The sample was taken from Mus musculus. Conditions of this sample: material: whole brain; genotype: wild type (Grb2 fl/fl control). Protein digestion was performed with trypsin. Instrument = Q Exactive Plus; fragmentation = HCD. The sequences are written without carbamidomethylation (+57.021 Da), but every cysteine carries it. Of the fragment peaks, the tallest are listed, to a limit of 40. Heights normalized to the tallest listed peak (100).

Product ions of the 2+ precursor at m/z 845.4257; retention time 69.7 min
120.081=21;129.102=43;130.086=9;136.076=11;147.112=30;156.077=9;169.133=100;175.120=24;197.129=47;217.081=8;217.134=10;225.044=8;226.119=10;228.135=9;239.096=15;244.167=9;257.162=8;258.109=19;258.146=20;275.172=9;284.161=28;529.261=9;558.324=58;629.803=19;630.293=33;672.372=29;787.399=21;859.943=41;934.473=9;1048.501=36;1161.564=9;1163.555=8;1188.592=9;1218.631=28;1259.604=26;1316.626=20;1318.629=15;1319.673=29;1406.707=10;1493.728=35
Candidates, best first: {"PVSSTGINFDNPSVQK": 0.99}
Elemental formula: C73H116N20O26; Error: -0.1 ppm; Intensity explained: 68%; Taxon: Mus musculus
Peak annotations:
120.081=21 = imm F;129.102=43 = y1-H2O;130.086=9 = y1-NH3;136.076=11 = unassigned;147.112=30 = y1;156.077=9 = unassigned;169.133=100 = a2;175.120=24 = unassigned;197.129=47 = b2;217.081=8 = unassigned;217.134=10 = unassigned;225.044=8 = unassigned;226.119=10 = unassigned;228.135=9 = internal IN;239.096=15 = unassigned;244.167=9 = unassigned;257.162=8 = y2-H2O;258.109=19 = unassigned;258.146=20 = y2-NH3;275.172=9 = y2;284.161=28 = b3;529.261=9 = b6;558.324=58 = y5;629.803=19 = unassigned;630.293=33 = unassigned;672.372=29 = y6;787.399=21 = y7;859.943=41 = unassigned;934.473=9 = y8;1048.501=36 = y9;1161.564=9 = unassigned;1163.555=8 = unassigned;1188.592=9 = unassigned;1218.631=28 = y11;1259.604=26 = unassigned;1316.626=20 = b13;1318.629=15 = unassigned;1319.673=29 = y12;1406.707=10 = y13;1493.728=35 = y14